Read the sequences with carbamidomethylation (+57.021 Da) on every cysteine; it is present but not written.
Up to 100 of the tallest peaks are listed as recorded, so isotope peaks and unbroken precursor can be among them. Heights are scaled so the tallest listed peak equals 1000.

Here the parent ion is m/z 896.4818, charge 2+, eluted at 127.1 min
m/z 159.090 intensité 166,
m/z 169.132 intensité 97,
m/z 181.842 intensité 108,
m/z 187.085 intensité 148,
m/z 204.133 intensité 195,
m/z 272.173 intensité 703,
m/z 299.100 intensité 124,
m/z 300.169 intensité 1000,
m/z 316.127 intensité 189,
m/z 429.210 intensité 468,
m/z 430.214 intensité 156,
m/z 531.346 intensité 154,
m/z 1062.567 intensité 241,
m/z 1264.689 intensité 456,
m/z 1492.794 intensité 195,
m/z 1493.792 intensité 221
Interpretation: IWEVTTGTELMTLLGK
Probability correct: 0.90
Precursor mass error: +0.1 ppm
Share of listed intensity explained: 80%
Cleavages seen: 5 of 15
Residues the ladder does not order: I1-W2, V4-T6, G7-M11, T12-L14, G15-K16
Peaks accounted for: immonium W = 159.090 | y_2 = 204.133 | a_2 = 272.173 | b_2 = 300.169 | int WE = 316.127 | b_3 = 429.210 | b_3 M+1 = 430.214 | y_5 = 531.346 | y_10 = 1062.567 | y_14 = 1492.794 | y_14 M+1 = 1493.792

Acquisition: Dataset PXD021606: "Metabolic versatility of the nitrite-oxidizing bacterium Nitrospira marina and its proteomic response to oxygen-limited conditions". Species: Nitrospira marina Nb-295. Sample details: strain: Nb-295; material: cells. The digestion used trypsin. Data were collected on Q Exactive.